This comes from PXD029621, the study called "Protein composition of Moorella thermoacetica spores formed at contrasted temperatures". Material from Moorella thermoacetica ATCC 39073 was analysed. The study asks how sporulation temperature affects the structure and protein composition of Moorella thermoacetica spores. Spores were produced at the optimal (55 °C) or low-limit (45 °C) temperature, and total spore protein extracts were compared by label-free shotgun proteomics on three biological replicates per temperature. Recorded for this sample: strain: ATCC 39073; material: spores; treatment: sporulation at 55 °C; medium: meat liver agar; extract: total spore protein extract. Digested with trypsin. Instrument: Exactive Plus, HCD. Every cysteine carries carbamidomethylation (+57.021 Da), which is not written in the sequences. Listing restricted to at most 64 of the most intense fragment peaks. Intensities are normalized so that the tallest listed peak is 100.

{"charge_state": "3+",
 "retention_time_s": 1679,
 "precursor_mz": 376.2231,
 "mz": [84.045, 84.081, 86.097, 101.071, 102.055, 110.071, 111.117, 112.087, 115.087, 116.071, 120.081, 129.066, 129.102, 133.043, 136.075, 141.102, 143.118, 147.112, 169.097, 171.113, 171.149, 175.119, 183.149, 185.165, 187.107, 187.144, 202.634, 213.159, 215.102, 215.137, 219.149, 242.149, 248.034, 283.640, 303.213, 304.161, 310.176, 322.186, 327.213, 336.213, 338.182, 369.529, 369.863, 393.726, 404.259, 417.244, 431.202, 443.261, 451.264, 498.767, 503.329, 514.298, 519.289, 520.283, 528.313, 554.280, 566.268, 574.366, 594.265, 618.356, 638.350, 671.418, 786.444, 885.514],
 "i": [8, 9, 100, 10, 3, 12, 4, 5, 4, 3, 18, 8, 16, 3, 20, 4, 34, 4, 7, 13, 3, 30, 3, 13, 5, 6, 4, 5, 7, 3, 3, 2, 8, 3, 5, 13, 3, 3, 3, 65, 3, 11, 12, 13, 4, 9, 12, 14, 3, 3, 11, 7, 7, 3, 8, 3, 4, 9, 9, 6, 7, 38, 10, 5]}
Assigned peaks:
| m/z | ion |
|---|---|
| 84.08 | Imm-K-NH3 |
| 86.10 | Imm-L/I |
| 101.07 | a2 |
| 112.09 | Imm-R-NH3 |
| 129.07 | b2 |
| 141.10 | int. PA-CO |
| 143.12 | int. GI-CO |
| 169.10 | int. PA |
| 171.11 | int. GI |
| 175.12 | y1 |
| 185.17 | int. IV-CO |
| 187.11 | int. VD-CO |
| 213.16 | int. IV |
| 215.10 | int. VD |
| 242.15 | b3 |
| 336.21 | y6^2+ |
| 393.73 | y7^2+ |
| 417.24 | b9-H2O^2+ |
| 443.26 | y8^2+ |
| 503.33 | y4 |
| 528.31 | y10^2+ |
| 574.37 | y5 |
| 671.42 | y6 |
| 786.44 | y7 |
| 885.51 | y8 |
Best hit: AGIVDPAKVTR [near certain]
Elemental formula: C49H87N15O15
Explained intensity: 63%
Cleavages seen: 8 of 10
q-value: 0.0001
Observed mass: 1125.647 Da